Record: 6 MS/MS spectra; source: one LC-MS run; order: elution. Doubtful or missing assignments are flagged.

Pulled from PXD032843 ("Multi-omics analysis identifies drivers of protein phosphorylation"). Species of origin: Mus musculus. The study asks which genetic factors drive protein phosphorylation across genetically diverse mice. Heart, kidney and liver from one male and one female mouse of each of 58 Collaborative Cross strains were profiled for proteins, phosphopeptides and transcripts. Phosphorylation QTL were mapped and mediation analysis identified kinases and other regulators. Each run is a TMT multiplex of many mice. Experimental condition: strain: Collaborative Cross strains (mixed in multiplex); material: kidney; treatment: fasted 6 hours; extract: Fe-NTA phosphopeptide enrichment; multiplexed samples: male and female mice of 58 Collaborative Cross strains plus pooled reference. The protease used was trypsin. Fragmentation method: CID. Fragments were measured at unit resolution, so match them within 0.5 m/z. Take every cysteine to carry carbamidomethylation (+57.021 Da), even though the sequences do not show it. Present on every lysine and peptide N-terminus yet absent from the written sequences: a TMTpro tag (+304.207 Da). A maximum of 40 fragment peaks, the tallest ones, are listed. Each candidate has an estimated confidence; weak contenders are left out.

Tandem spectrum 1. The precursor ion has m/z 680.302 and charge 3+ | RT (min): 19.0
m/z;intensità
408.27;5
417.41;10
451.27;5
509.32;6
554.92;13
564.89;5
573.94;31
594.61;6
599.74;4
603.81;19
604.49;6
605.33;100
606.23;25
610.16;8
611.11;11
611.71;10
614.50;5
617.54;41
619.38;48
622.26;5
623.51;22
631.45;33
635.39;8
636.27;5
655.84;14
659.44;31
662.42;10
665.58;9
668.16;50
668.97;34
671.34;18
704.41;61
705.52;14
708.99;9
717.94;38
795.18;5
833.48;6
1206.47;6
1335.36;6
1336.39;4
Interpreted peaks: none
Top candidate: unassigned

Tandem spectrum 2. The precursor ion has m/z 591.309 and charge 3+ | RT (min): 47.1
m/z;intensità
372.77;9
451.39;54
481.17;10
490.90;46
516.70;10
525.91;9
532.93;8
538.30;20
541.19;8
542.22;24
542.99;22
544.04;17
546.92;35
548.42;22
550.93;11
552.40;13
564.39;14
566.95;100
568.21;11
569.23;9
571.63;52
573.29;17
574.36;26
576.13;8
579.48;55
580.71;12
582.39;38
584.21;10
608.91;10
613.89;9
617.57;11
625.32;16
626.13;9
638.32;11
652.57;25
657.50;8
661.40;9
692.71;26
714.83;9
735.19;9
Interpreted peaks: y1 +K at 451.39 | y2 +S at 538.30 | y3 +S at 625.32 | b6^2 at 481.17 | b8^2 +GE at 574.36 | b10^2 +SS at 661.40 | y3 iso1 at 626.13
Top candidate: GS[Phospho]LTFAGESSK
How sure: 40%
Competing matches: GSLT[Phospho]FAGESSK, probability 25%; something unlisted, probability 35%
The fragments leave the site open.

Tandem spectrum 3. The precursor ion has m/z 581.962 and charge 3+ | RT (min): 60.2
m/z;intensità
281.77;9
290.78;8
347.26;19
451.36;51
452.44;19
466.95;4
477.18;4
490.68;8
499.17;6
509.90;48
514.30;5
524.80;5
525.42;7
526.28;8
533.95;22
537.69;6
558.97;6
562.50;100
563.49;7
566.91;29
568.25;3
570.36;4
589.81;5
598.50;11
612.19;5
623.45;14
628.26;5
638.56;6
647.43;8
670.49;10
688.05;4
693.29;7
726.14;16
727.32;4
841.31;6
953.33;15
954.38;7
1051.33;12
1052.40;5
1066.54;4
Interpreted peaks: y1 +K at 451.36 | y2^2 +E at 290.78 | y3 +L at 693.29 | y3^2 at 347.26 | b2 +SS[Phospho] at 558.97 | b6 at 1051.33 | b6^2 at 526.28 | b8^2 +LE at 647.43 | b6-98 at 953.33 | b7-98 at 1066.54 | b7-98^2 at 533.95 | b8-98^2 at 598.50 | y1 iso1 at 452.44 | b6-98 iso1 at 954.38 | b6 iso1 at 1052.40
Top candidate: SS[Phospho]DDYVLEK
How sure: 35%
Competing matches: S[Phospho]SDDYVLEK, probability 15%; something unlisted, probability 50%
The fragments leave the site open.

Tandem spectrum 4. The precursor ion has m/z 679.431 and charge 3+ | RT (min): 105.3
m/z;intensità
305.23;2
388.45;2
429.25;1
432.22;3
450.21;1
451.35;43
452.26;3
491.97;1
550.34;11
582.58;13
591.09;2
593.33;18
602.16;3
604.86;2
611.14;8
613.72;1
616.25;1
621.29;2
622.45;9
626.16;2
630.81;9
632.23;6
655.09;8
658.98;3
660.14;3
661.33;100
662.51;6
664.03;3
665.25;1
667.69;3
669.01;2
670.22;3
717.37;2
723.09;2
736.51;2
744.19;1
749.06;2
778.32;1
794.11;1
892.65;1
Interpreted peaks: none
Top candidate: unidentified

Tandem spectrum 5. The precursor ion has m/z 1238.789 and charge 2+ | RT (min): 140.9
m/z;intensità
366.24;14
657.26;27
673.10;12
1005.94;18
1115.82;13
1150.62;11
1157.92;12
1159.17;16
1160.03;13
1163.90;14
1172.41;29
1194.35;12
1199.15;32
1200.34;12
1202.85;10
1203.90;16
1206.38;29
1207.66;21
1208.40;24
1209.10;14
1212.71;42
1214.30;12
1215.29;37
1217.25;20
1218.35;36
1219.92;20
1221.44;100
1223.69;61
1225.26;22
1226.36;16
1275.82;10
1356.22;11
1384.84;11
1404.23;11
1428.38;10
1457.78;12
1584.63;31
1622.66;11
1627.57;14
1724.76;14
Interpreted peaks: none
Top candidate: unassigned

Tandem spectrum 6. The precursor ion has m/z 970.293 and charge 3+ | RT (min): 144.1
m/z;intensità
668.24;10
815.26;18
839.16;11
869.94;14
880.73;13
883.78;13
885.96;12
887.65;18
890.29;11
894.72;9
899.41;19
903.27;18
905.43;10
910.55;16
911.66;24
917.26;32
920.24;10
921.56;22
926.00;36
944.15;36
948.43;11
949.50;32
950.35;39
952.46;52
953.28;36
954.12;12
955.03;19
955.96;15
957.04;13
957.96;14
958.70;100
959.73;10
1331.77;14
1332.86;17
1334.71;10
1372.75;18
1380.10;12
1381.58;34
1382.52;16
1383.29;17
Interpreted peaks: none
Top candidate: unknown